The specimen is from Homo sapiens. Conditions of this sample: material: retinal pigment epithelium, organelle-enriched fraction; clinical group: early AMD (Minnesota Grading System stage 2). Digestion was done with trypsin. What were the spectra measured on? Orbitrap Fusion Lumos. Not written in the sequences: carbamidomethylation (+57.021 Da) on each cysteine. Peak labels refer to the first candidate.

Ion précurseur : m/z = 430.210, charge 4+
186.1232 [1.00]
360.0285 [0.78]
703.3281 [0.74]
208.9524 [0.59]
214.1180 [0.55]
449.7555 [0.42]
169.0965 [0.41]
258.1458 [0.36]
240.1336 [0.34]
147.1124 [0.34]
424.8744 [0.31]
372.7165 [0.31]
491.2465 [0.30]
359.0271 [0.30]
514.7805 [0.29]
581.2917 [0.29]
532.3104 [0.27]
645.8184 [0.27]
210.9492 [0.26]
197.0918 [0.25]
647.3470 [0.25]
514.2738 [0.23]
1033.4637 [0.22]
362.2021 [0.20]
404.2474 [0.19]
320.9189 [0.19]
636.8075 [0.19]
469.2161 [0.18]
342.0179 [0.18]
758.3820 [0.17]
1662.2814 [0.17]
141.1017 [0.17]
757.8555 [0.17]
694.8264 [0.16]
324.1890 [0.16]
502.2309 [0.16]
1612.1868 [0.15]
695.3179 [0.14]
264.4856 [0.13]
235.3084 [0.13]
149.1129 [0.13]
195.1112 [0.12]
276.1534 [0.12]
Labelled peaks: 147.1124 (y1), 186.1232 (a2), 197.0918 (b2-17), 214.1180 (b2), 258.1458 (y2-18), 276.1534 (y2), 404.2474 (y3), 469.2161 (y11(3+)), 532.3104 (y4), 581.2917 (y9(2+)), 636.8075 (y10-18(2+)), 645.8184 (y10(2+)), 647.3470 (y5), 703.3281 (y11(2+)), 758.3820 (y6-17), 1033.4637 (y8)
Peptide: VNVDEKEEQDQKEK, near certain, 99%
Chemical formula: C70H116N20O30 | Intensity explained: 44% | Backbone bonds with an ion: 10 of 13 | From protein: Neurobeachin-like protein 1 (NBEAL1, Q6ZS30) | Taxon: Homo sapiens | Measured neutral mass: 1716.811 Da | Order not shown by the fragments: V1-N2, E7-Q9